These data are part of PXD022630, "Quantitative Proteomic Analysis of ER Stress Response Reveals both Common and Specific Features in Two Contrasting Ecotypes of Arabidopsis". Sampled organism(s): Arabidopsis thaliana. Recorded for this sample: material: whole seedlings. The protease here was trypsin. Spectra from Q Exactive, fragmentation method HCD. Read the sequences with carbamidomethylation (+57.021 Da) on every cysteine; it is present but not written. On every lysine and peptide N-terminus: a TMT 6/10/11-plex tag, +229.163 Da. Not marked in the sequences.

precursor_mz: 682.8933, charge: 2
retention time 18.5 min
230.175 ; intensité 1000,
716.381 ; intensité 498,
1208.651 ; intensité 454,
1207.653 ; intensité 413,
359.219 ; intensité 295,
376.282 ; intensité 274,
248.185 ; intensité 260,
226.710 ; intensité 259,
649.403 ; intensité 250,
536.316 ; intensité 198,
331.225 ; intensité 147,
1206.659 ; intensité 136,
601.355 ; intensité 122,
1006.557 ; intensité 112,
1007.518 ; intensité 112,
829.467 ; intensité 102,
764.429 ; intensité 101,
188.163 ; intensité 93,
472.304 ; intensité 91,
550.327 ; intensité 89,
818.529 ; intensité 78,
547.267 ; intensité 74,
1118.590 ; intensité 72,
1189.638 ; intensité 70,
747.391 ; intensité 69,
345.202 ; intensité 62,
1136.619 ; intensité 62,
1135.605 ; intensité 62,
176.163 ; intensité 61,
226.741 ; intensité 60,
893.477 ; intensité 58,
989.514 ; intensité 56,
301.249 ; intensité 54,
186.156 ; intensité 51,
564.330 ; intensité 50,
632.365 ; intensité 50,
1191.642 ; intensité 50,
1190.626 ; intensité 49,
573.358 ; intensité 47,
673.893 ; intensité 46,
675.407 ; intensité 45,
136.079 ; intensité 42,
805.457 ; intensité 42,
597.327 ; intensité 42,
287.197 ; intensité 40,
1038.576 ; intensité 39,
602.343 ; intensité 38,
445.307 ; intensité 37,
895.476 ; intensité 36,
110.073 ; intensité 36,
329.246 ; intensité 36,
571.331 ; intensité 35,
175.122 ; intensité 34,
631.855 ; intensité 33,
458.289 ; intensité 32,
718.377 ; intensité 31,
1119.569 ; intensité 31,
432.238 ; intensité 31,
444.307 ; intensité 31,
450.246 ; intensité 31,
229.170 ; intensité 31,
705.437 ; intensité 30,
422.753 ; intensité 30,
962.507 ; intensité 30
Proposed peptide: ELEDICK - 50%; alternatively EIEDLCK - 50%
The I/L forms fit the peaks equally well.
Identified fragments, assuming the first:
y1	376.282
y2	536.316
y3	649.403
y4	764.429
y5	893.477
y6	1006.557
b1	359.219
b2	472.304
b3	601.355
b4	716.381
b5	829.467
a1	331.225
a2	444.307
a3	573.358
prec-H2O^2	673.893
tag ion	230.175